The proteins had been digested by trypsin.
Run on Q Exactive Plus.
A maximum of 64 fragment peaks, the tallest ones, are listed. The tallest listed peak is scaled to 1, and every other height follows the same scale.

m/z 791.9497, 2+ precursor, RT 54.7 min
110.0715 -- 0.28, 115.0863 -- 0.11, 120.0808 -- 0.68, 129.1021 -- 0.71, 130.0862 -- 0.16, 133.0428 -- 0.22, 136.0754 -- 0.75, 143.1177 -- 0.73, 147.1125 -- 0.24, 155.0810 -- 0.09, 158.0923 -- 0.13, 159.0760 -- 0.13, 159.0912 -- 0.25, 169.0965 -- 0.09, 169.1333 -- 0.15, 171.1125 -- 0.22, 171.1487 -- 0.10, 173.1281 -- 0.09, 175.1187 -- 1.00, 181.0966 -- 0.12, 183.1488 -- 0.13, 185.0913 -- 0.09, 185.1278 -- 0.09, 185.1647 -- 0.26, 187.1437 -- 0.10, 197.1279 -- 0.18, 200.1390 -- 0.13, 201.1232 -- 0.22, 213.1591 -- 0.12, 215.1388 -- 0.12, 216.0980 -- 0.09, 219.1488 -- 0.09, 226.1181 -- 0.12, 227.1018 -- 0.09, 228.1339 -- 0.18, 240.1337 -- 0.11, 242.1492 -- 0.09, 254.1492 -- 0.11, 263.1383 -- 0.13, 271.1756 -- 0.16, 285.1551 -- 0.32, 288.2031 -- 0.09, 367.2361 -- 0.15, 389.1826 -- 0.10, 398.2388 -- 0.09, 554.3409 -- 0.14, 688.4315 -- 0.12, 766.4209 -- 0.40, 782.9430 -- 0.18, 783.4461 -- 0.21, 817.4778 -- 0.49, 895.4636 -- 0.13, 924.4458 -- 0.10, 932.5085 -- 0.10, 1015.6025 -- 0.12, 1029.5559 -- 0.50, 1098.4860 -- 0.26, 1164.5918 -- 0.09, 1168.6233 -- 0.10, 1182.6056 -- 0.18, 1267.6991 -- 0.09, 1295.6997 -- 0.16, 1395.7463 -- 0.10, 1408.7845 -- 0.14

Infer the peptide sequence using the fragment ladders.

Neutral precursor mass: 1581.885 Da, from m/z 791.9497 at charge 2+.

y series read C-terminus first; origin at water plus a proton (19.018):
y1 175.1187: +156.1009 = R
y2 288.2031: +113.0844 = L/I
y ion 688.4315: +400.2284 = an unassigned stretch
y ion 817.4778: +129.0463 = E
y ion 932.5085: +115.0307 = D
y ion 1029.5559: +97.0474 = P
From the final y ion to the whole peptide (MH+): 553.34 = an unassigned stretch

b-ion ladder, read starting at the N-terminus, from a single proton (1.007):
b1 171.1125: +170.1052 = L/I with the terminal +57.02
b2 285.1551: +114.0426 = N
b3 398.2388: +113.0837 = L/I
b4 554.3409: +156.1021 = R
b6 766.4209: +212.0800 = a gap that could be D + P
b7 895.4636: +129.0427 = E
b ion 1182.6056: +287.1420 = a gap that could be M + R, or T + W
b ion 1295.6997: +113.0941 = L/I
b ion 1408.7845: +113.0848 = L/I
From the final b ion to the whole peptide (MH+ minus water): 156.10 = R

From these steps alone: [Carbamidomethyl]-LNLRPDE(287.1420 Da)LLR. L is written for L/I.

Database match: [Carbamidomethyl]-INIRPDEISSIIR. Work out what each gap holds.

287.1420 Da is ISS, whose residues add up to 287.148.
The whole peptide comes to 1581.884 Da, against 1581.885 measured.

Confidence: 85%
Assignments: y1 at 175.1187, y2 at 288.2031, y6 at 688.4315, y7 at 817.4778, y8 at 932.5085, y9 at 1029.5559, b1 at 171.1125, b2 at 285.1551, b3 at 398.2388, b4 at 554.3409, b6 at 766.4209, b7 at 895.4636, b10 at 1182.6056, b11 at 1295.6997, b12 at 1408.7845, y1-17 at 158.0923, y2-17 at 271.1756, y10-17 at 1168.6233, y12-17 at 1395.7463, b10-18 at 1164.5918, a1 at 143.1177, a11 at 1267.6991, parent-18^2+ at 782.9430, int IS-28 at 173.1281, int NI-28 at 200.1390, int IS at 201.1232, int NI at 228.1339, parent-18^2+ M+1 at 783.4461